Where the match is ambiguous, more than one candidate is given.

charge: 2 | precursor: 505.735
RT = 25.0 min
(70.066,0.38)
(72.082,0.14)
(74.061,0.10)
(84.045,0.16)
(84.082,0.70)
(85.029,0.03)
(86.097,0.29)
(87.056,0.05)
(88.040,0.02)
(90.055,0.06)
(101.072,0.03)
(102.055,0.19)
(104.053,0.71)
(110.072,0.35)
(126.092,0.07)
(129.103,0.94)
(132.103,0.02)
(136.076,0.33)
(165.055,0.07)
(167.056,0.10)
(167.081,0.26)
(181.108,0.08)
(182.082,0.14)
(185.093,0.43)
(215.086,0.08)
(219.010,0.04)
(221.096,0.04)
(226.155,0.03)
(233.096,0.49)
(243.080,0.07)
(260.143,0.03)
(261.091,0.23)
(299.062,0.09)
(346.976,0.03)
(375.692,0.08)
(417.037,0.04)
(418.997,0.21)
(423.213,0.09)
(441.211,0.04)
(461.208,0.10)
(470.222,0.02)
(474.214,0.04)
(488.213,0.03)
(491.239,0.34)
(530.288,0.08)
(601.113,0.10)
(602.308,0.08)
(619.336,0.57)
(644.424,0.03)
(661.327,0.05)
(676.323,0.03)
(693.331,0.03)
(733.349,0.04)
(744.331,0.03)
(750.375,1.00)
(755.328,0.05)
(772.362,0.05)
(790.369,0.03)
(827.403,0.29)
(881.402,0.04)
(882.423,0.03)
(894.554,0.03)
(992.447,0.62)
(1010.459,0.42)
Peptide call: EMMKRNMA
Assignment confidence: near certain
Calculated mass: 1009.4507 Da; Bond coverage: 7 of 7; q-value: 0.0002; Protein: Cartilage-associated protein (CRTAP, O75718); Observed mass: 1009.455 Da; Order not fixed by the main ion series: none
Peaks accounted for:
(70.066,0.38) none
(72.082,0.14) none
(74.061,0.10) none
(84.045,0.16) imm(E-18)
(84.082,0.70) imm(K-17)
(85.029,0.03) none
(86.097,0.29) none
(87.056,0.05) imm(N)
(88.040,0.02) none
(90.055,0.06) y1
(101.072,0.03) none
(102.055,0.19) a1
(104.053,0.71) imm(M)
(110.072,0.35) none
(126.092,0.07) none
(129.103,0.94) none
(132.103,0.02) none
(136.076,0.33) none
(165.055,0.07) none
(167.056,0.10) none
(167.081,0.26) none
(181.108,0.08) none
(182.082,0.14) none
(185.093,0.43) none
(215.086,0.08) none
(219.010,0.04) none
(221.096,0.04) y2
(226.155,0.03) none
(233.096,0.49) a2
(243.080,0.07) b2-18
(260.143,0.03) none
(261.091,0.23) b2
(299.062,0.09) none
(346.976,0.03) none
(375.692,0.08) y6(2+)
(417.037,0.04) none
(418.997,0.21) none
(423.213,0.09) none
(441.211,0.04) y7(2+)
(461.208,0.10) b7(2+)
(470.222,0.02) none
(474.214,0.04) y4-17
(488.213,0.03) none
(491.239,0.34) y4
(530.288,0.08) internal-MKRN
(601.113,0.10) none
(602.308,0.08) y5-17
(619.336,0.57) y5
(644.424,0.03) none
(661.327,0.05) none
(676.323,0.03) b5
(693.331,0.03) none
(733.349,0.04) y6-17
(744.331,0.03) none
(750.375,1.00) y6
(755.328,0.05) none
(772.362,0.05) b6-18
(790.369,0.03) b6
(827.403,0.29) none
(881.402,0.04) none
(882.423,0.03) none
(894.554,0.03) none
(992.447,0.62) none
(1010.459,0.42) p

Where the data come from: The biological material was derived from Homo sapiens. Was there a digestion step? No, the peptides were measured without protease treatment. Instrument | orbitrap.